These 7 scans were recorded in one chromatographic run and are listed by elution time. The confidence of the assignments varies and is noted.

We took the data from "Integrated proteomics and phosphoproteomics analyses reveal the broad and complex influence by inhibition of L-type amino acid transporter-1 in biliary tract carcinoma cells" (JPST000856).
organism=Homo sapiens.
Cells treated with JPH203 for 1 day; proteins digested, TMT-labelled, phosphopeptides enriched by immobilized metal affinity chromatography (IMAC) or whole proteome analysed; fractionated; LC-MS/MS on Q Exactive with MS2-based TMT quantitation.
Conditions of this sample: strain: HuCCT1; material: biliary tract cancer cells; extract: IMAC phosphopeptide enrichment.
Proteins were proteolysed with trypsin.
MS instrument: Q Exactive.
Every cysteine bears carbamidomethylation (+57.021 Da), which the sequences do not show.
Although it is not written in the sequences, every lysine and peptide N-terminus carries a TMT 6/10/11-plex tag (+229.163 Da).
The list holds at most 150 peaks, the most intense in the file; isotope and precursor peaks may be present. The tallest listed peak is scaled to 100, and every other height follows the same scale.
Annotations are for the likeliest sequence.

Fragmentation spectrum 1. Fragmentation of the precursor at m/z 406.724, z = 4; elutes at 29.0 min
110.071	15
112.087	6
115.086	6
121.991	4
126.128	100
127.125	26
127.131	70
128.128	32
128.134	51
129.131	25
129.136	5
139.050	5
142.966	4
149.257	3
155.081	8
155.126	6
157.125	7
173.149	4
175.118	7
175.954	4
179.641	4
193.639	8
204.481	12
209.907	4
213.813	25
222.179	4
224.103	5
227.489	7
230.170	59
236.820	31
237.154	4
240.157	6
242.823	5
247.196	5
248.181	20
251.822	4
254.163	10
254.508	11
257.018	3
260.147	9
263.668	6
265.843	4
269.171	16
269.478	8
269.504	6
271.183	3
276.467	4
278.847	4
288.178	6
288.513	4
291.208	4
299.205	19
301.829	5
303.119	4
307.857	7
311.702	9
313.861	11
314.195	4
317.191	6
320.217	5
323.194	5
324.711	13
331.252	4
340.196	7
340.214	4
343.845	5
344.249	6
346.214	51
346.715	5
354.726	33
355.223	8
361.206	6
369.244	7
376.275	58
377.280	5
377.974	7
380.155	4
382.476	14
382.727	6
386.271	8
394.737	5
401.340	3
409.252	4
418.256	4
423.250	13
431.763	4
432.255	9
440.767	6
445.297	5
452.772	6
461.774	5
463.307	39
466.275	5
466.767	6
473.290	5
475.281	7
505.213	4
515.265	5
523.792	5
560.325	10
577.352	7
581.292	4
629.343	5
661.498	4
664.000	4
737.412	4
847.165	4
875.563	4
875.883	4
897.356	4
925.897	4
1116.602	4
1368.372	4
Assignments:
y1+	376.275
y2+	463.307
y3+	577.352
y5++	361.206
b1+	386.271
b1++	193.639
b3++	320.217
b3+++	213.813
b4+++	269.478
b5+++	301.829
b8++	581.292
y2-H2O+	445.297
y3-NH3+	560.325
b3-NH3++	311.702
b4-H3PO4++	354.726
b6-H3PO4++	431.763
b7-H3PO4++	475.281
b7-H2O++	515.265
Imm-R-NH3	112.087
intact tag	230.170
tag reporter	126.128
tag reporter	127.125
tag reporter	127.131
tag reporter	128.128
tag reporter	128.134
tag reporter	129.131
tag reporter	129.136
y1+ iso1	377.280
Suggested sequence: RPRS[+79.9663]PGSNSK
Reliability: 99%
Formula: C59[13C]8H117N20[15N]2O22P; Explained intensity: 51%; Bonds covered: 7 of 9; Protein's organism: Homo sapiens; Order taken from the database: P2-R3, G6-S7

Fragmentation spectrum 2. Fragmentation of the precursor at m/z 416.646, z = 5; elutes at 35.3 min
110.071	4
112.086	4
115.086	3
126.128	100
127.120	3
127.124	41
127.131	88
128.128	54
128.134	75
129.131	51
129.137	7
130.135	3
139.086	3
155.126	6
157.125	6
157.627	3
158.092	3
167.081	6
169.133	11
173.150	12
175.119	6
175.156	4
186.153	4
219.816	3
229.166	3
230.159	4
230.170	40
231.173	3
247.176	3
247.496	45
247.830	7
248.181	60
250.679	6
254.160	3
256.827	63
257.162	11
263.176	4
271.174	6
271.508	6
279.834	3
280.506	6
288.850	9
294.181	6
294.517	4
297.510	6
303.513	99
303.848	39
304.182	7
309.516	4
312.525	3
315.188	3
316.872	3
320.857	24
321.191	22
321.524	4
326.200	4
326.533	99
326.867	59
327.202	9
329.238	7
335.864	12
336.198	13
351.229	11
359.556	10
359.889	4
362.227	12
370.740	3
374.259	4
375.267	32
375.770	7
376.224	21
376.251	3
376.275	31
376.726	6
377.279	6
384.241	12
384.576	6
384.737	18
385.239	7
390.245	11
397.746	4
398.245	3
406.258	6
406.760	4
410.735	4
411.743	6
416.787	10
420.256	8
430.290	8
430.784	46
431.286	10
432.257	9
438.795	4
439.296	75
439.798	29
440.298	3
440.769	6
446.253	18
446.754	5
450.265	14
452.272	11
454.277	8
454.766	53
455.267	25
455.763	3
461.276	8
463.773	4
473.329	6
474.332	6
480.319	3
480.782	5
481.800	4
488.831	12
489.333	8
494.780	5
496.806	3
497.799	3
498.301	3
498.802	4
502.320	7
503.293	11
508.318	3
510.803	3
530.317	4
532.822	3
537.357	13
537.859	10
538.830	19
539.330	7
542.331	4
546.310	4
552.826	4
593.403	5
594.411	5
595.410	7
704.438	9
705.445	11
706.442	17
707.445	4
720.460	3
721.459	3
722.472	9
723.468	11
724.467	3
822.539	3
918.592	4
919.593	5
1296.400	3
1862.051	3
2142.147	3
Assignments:
y1+	175.119
y4+	503.293
y5++	430.784
y6++	480.319
b2+	446.253
y1-NH3+	158.092
b5-NH3++	494.780
Imm-R-NH3	112.086
tag reporter	126.128
tag reporter	127.120
tag reporter	127.124
tag reporter	127.131
tag reporter	128.128
tag reporter	128.134
tag reporter	129.131
tag reporter	129.137
tag reporter	130.135
y5++ iso1	431.286
Suggested sequence: SESDKDVKQVTR
Reliability: 90%
Formula: C80[13C]12H158N21[15N]3O29; Explained intensity: 26%; Bonds covered: 5 of 11; Protein's organism: Homo sapiens; Order taken from the database: S1-E2, S3-D6, Q9-T11

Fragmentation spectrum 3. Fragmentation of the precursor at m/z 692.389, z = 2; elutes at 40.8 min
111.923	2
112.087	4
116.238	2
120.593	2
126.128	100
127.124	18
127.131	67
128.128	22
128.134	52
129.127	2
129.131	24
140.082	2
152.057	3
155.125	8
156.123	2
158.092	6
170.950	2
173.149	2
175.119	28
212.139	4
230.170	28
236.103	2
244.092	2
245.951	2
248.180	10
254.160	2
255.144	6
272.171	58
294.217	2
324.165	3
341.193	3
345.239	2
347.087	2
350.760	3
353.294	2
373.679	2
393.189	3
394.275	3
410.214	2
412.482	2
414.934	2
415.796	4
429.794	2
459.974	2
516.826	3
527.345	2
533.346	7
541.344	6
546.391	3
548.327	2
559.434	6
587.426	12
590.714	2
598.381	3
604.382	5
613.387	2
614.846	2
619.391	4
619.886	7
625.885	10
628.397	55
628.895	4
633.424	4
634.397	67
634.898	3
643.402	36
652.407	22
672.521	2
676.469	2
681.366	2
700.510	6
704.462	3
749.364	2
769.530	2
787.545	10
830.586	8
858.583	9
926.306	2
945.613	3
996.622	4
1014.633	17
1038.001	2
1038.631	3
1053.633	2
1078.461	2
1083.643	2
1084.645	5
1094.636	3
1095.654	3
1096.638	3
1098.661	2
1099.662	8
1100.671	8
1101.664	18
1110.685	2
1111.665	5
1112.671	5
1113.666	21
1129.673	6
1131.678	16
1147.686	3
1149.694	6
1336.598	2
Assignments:
y1+	175.119
y2+	272.171
b1+	587.426
b2+	700.510
b3+	787.545
b4+	858.583
b4++	429.794
b5+	945.613
y1-NH3+	158.092
y2-H2O+	254.160
y2-NH3+	255.144
y3-H3PO4+	341.193
b3-H2O+	769.530
b6-H3PO4+	1014.633
a1+	559.434
a2+	672.521
a4+	830.586
parent-H3PO4++	643.402
Imm-R-NH3	112.087
intact tag	230.170
tag reporter	126.128
tag reporter	127.124
tag reporter	127.131
tag reporter	128.128
tag reporter	128.134
tag reporter	129.127
tag reporter	129.131
Suggested sequence: KLSASS[+79.9663]PR
Reliability: 99%
Formula: C51[13C]8H105N14[15N]2O19P; Explained intensity: 55%; Bonds covered: 7 of 7; Protein's organism: Homo sapiens; Order taken from the database: none

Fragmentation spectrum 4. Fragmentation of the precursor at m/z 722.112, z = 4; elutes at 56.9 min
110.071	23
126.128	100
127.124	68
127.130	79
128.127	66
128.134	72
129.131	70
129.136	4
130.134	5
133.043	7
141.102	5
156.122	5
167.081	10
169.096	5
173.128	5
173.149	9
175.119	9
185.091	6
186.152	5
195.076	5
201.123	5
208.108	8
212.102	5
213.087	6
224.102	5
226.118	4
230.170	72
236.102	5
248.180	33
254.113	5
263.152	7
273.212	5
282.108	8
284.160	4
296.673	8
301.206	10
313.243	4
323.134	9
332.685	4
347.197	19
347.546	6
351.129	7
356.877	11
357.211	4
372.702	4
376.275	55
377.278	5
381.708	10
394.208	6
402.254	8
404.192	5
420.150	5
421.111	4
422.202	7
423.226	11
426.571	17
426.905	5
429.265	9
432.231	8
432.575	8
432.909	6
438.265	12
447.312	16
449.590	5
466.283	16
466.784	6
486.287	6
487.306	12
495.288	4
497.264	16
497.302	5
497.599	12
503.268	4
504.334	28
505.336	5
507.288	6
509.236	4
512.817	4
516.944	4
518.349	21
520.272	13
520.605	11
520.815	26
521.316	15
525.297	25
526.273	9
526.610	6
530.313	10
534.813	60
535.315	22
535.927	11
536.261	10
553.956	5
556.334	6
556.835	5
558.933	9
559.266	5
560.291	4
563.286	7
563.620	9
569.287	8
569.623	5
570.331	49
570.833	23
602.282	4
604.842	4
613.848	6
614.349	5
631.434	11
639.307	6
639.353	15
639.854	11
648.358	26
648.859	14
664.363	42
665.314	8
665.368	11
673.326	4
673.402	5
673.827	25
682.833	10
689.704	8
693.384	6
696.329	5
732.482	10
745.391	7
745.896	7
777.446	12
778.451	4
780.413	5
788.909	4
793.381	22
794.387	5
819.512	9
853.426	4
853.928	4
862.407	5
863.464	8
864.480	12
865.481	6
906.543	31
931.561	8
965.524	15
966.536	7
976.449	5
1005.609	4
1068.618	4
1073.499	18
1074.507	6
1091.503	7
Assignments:
y1+	376.275
y2+	504.334
y3+	664.363
y3++	332.685
y4+	777.446
y5+	864.480
y6+	965.524
b3++	402.254
b5+	931.561
b5++	466.283
b6+	1068.618
b6++	534.813
b6+++	356.877
b7++	570.331
b8++	613.848
b11+++	535.927
y2-NH3+	487.306
b8-H2O++	604.842
b9-H3PO4++	648.358
Imm-H	110.071
Imm-C(cam)	133.043
intact tag	230.170
tag reporter	126.128
tag reporter	127.124
tag reporter	127.130
tag reporter	128.127
tag reporter	128.134
tag reporter	129.131
tag reporter	129.136
tag reporter	130.134
b6+++ iso1	357.211
y1+ iso1	377.278
b5++ iso1	466.784
y2+ iso1	505.336
b6++ iso1	535.315
b11+++ iso1	536.261
b7++ iso1	570.833
b8++ iso1	614.349
b9-H3PO4++ iso1	648.859
y3+ iso1	665.368
y4+ iso1	778.451
y5+ iso1	865.481
Suggested sequence: KSEAGHASS[+79.9663]PDSEVTSLCQK
Reliability: 95%
Formula: C109[13C]12H201N29[15N]3O44PS; Explained intensity: 54%; Bonds covered: 12 of 19; Protein's organism: Homo sapiens; Order taken from the database: K1-E3, A4-G5, S9-D11, S12-V14

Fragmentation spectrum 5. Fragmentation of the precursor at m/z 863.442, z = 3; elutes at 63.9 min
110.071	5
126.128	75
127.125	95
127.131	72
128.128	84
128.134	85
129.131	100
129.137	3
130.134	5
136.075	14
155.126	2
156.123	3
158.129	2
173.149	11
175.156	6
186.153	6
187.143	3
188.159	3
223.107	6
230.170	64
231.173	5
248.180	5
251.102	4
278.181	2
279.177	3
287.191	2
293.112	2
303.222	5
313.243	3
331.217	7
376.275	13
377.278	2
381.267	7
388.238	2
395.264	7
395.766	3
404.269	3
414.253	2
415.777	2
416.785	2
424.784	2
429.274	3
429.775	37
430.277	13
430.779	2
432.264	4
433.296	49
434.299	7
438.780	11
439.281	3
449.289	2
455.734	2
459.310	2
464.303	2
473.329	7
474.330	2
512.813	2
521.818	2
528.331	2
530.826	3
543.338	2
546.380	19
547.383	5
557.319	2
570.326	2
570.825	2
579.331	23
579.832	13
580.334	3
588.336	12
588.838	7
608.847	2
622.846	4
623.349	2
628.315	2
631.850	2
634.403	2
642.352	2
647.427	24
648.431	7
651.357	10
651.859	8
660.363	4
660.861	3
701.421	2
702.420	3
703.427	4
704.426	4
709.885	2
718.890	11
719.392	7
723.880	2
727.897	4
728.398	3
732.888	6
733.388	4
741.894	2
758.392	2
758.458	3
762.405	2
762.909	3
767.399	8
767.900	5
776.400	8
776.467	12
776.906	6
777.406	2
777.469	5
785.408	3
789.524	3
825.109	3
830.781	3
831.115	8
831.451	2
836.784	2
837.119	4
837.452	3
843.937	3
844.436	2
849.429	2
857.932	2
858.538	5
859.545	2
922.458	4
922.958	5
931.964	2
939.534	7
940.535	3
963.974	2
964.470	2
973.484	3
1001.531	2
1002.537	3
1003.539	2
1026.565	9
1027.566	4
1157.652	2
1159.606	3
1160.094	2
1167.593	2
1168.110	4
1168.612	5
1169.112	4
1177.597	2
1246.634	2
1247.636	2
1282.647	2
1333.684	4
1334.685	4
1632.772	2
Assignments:
y1+	376.275
y2+	433.296
y3+	546.380
y4+	647.427
y5+	776.467
y6+	939.534
y7+	1026.565
y10+	1333.684
b1+	331.217
b2+	432.264
b3+	789.524
b3++	395.264
b7++	628.315
y5-H2O+	758.458
b2-H2O+	414.253
b4-H3PO4+	858.538
b4-H3PO4++	429.775
b6-H3PO4++	521.818
b7-H3PO4+	1157.652
b7-H3PO4++	579.331
b8-H3PO4++	622.846
b9-H3PO4++	651.357
b10-H3PO4++	732.888
b11-H3PO4++	776.400
b12-H3PO4++	857.932
b13-H3PO4++	922.458
a1+	303.222
a2+	404.269
parent-H3PO4+++	830.781
internal YS-CO	223.107
internal YS	251.102
internal YE	293.112
internal TK	459.310
Imm-Y	136.075
intact tag	230.170
tag reporter	126.128
tag reporter	127.125
tag reporter	127.131
tag reporter	128.128
tag reporter	128.134
tag reporter	129.131
tag reporter	129.137
tag reporter	130.134
intact tag iso1	231.173
y1+ iso1	377.278
b3++ iso1	395.766
b4-H3PO4++ iso1	430.277
b4-H3PO4++ iso2	430.779
y2+ iso1	434.299
y3+ iso1	547.383
b7-H3PO4++ iso1	579.832
b7-H3PO4++ iso2	580.334
b8-H3PO4++ iso1	623.349
y4+ iso1	648.431
b9-H3PO4++ iso1	651.859
b10-H3PO4++ iso1	733.388
b11-H3PO4++ iso1	776.906
b11-H3PO4++ iso2	777.406
y5+ iso1	777.469
parent-H3PO4+++ iso1	831.115
parent-H3PO4+++ iso2	831.451
b4-H3PO4+ iso1	859.545
b13-H3PO4++ iso1	922.958
y6+ iso1	940.535
y7+ iso1	1027.566
y10+ iso1	1334.685
Suggested sequence: TTKS[+79.9663]PSDSGYSYETIGK
Reliability: 95%
Formula: C102[13C]12H182N22[15N]3O40P; Explained intensity: 78%; Bonds covered: 11 of 16; Protein's organism: Homo sapiens; Order taken from the database: S4-D7, S8-Y10

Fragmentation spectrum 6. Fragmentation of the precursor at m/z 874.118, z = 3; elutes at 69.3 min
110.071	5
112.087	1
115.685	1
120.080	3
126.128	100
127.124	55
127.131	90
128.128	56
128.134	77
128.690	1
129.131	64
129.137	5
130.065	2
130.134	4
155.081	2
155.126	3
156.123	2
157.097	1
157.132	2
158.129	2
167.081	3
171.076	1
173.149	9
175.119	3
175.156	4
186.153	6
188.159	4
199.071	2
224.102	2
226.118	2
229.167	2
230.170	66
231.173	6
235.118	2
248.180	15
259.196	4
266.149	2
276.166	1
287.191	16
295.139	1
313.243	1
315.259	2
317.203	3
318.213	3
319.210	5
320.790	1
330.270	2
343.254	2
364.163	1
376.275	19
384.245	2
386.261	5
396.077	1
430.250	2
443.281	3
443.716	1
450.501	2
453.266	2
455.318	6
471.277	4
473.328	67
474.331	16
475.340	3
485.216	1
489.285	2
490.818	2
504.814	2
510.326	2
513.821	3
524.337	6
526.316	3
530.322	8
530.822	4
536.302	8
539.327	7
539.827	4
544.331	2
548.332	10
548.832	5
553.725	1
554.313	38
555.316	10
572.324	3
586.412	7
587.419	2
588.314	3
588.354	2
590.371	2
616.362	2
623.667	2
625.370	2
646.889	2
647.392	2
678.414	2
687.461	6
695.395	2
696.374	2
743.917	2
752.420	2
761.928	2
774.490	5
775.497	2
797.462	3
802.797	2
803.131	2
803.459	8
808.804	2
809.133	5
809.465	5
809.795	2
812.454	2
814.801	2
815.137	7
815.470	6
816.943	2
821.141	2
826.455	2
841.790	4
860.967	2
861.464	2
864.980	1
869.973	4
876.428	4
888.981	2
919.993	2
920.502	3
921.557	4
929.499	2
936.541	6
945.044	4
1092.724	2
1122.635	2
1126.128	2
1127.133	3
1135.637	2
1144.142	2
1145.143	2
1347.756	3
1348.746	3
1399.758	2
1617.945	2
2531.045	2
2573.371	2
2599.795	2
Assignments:
y1+	376.275
y2+	473.328
y3+	586.412
y4+	687.461
y5+	774.490
y6+	921.557
b1+	287.191
b2+	384.245
b3+	471.277
b4+	572.324
b6++	513.821
y2-H2O+	455.318
b3-H2O+	453.266
b4-H2O+	554.313
b6-H2O++	504.814
b7-H3PO4++	548.332
b7-H2O++	588.314
b9-H3PO4++	625.370
a1+	259.196
a3+	443.281
a4+	544.331
internal PGA	226.118
Imm-F	120.080
intact tag	230.170
tag reporter	126.128
tag reporter	127.124
tag reporter	127.131
tag reporter	128.128
tag reporter	128.134
tag reporter	129.131
tag reporter	129.137
tag reporter	130.134
intact tag iso1	231.173
y2+ iso1	474.331
b7-H3PO4++ iso1	548.832
b4-H2O+ iso1	555.316
y3+ iso1	587.419
y5+ iso1	775.497
Suggested sequence: GPSTPKS[+79.9663]PGAS[+79.9663]NFSTLPK
Reliability: 70%
Next best: GPST[+79.9663]PKS[+79.9663]PGASNFSTLPK (prob. 30%)
Protein's organism: Homo sapiens

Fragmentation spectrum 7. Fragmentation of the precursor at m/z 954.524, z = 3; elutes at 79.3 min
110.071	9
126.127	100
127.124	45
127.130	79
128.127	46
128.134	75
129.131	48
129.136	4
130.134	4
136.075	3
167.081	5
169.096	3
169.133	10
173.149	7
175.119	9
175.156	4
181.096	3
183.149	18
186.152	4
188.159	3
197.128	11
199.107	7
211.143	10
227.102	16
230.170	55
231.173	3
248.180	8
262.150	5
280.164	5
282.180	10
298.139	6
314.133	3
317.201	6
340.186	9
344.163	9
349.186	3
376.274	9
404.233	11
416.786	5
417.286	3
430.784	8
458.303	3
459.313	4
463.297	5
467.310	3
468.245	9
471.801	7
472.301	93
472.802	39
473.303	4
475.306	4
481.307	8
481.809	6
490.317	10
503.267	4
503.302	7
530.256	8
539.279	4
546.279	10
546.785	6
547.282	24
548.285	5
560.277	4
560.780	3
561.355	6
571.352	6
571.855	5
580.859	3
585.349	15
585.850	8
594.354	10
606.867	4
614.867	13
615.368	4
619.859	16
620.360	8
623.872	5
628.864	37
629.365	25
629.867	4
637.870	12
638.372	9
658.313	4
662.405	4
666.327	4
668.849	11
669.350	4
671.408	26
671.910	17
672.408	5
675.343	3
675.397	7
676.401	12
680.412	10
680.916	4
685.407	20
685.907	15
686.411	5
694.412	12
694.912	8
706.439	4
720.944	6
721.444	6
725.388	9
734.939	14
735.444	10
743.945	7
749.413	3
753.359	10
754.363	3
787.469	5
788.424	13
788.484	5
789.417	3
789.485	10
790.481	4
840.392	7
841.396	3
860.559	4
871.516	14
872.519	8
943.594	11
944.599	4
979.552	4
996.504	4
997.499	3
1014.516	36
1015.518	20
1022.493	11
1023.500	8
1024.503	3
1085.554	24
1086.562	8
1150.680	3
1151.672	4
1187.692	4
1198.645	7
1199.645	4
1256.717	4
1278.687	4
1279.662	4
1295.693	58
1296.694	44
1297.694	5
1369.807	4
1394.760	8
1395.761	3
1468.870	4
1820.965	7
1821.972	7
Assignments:
y1+	175.119
y2+	262.150
y5+	547.282
y6+	675.343
y7+	788.424
y9+	1014.516
y10+	1085.554
y11+	1198.645
y12+	1295.693
y13+	1394.760
y17+	1820.965
b1+	317.201
b2+	404.233
b3+	503.302
b4+	860.559
b4++	430.784
y5-NH3+	530.256
y6-NH3+	658.313
y9-H2O+	996.504
b5-H3PO4+	943.594
b5-H3PO4++	472.301
b7-H3PO4++	585.349
b8-H3PO4+	1256.717
b8-H3PO4++	628.864
b8-H2O++	668.849
b9-H3PO4+	1369.807
b9-H3PO4++	685.407
b9-H2O++	725.388
b10-H3PO4+	1468.870
b10-H3PO4++	734.939
a3+	475.306
internal AP	169.096
internal VP-CO	169.133
internal PI-CO	183.149
internal VP	197.128
internal PE-CO	199.107
internal PI	211.143
internal PE	227.102
internal PIA	282.180
internal APE	298.139
internal PES	314.133
internal PEL	340.186
internal PELQ	468.245
internal KT[+79.9663]	539.279
intact tag	230.170
tag reporter	126.127
tag reporter	127.124
tag reporter	127.130
tag reporter	128.127
tag reporter	128.134
tag reporter	129.131
tag reporter	129.136
tag reporter	130.134
intact tag iso1	231.173
b5-H3PO4++ iso1	472.802
b5-H3PO4++ iso2	473.303
y5+ iso1	548.285
b7-H3PO4++ iso1	585.850
b8-H3PO4++ iso1	629.365
b8-H3PO4++ iso2	629.867
b8-H2O++ iso1	669.350
b9-H3PO4++ iso1	685.907
b9-H3PO4++ iso2	686.411
b10-H3PO4++ iso1	735.444
b5-H3PO4+ iso1	944.599
y9-H2O+ iso1	997.499
y9+ iso1	1015.518
y10+ iso1	1086.562
y11+ iso1	1199.645
y12+ iso1	1296.694
y12+ iso2	1297.694
y13+ iso1	1395.761
y17+ iso1	1821.972
Suggested sequence: SSVKT[+79.9663]PESIVPIAPELQPSTSR
Reliability: 85%
Next best: SSVKTPES[+79.9663]IVPIAPELQPSTSR (prob. 15%)
Formula: C117[13C]8H212N29[15N]2O42P; Explained intensity: 71%; Bonds covered: 15 of 21; Protein's organism: Homo sapiens; Order taken from the database: P6-I9, P14-E15, P18-T20